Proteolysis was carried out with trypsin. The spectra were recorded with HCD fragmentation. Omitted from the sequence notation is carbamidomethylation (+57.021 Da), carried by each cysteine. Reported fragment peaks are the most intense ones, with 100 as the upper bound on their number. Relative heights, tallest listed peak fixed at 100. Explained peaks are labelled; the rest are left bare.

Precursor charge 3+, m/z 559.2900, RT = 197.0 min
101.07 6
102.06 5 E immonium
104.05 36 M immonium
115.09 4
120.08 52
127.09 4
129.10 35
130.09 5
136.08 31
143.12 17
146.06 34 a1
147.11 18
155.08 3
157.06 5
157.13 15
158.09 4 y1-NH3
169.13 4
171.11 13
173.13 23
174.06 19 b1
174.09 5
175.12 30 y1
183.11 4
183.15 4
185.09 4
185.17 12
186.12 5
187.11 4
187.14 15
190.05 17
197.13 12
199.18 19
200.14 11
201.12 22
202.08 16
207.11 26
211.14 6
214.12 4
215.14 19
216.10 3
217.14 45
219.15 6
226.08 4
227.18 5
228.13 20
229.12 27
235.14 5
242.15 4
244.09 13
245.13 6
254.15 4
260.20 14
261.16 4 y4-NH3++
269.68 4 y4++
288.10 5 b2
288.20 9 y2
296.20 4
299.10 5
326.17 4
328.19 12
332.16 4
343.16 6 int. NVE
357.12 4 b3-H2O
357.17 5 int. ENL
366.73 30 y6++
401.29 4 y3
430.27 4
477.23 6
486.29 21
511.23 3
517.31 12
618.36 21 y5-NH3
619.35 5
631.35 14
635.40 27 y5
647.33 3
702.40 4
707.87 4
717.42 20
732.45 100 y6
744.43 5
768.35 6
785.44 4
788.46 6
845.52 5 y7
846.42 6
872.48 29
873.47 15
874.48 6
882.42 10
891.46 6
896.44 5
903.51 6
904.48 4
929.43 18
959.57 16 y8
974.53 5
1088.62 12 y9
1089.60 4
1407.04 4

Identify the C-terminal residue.
Residue: arginine (R).

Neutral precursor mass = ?
1674.848 Da; that is (m/z − 1.00728) times 3.

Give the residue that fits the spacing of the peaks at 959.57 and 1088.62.
The gap equals 129.05 and corresponds to glutamate (E), which has a residue mass of 129.04.

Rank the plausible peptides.
(+42.01)-MNSNVENLPPHIIR [99%]

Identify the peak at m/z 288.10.
The ion observed at m/z 288.10 is b2. It represents the first 2 residues (MN), charge 1+.

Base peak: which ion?
The signal at m/z 732.45 corresponds to y6, namely the last 6 residues (PPHIIR), charge 1+.

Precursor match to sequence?
The deviation from the calculated m/z of 559.2910 is -1.8 ppm.